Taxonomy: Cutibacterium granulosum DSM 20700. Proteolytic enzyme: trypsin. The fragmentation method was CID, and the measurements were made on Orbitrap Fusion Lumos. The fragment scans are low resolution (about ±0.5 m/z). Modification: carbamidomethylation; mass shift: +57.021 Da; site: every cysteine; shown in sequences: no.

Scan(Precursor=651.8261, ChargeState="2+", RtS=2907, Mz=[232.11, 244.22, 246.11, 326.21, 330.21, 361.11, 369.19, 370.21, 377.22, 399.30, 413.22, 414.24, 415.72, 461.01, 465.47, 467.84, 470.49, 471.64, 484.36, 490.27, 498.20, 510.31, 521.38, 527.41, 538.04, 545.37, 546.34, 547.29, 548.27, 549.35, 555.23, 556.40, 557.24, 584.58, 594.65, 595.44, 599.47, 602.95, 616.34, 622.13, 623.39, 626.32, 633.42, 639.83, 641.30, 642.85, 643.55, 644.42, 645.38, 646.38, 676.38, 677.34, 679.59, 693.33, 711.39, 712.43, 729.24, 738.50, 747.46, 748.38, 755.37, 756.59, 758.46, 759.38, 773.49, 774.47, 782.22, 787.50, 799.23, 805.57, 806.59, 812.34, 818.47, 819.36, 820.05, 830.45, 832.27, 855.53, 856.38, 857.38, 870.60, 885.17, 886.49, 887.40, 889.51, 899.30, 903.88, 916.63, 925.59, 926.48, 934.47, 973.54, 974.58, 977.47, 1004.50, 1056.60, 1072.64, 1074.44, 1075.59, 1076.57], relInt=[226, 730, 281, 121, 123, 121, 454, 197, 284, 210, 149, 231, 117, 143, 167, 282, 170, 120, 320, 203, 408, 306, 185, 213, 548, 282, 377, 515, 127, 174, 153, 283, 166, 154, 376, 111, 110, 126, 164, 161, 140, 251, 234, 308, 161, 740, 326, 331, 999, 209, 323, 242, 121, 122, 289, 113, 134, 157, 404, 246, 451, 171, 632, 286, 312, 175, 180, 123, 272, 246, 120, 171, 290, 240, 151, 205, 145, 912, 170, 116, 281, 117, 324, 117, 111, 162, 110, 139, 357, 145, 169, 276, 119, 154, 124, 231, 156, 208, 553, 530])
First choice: N(+0.98)LTSQLFEHGR
Confidence: fair, 65%
Close rivals: NLTSQ(+0.98)LFEHGR - speculative, 30%
Taxon: Cutibacterium granulosum
Peak annotations (first sequence): 232.11 [y2], 330.21 [b3], 369.19 [y3], 399.30 [b4-H2O], 498.20 [y4], 538.04 [y9++], 545.37 [b5], 594.65 [y10++], 641.30 [b6-NH3], 642.85 [p-H2O++], 645.38 [y5], 646.38 [y5 isotope], 758.46 [y6], 759.38 [y6 isotope], 886.49 [y7], 887.40 [y7 isotope], 934.47 [b8], 973.54 [y8], 974.58 [y8 isotope], 1056.60 [y9-H2O]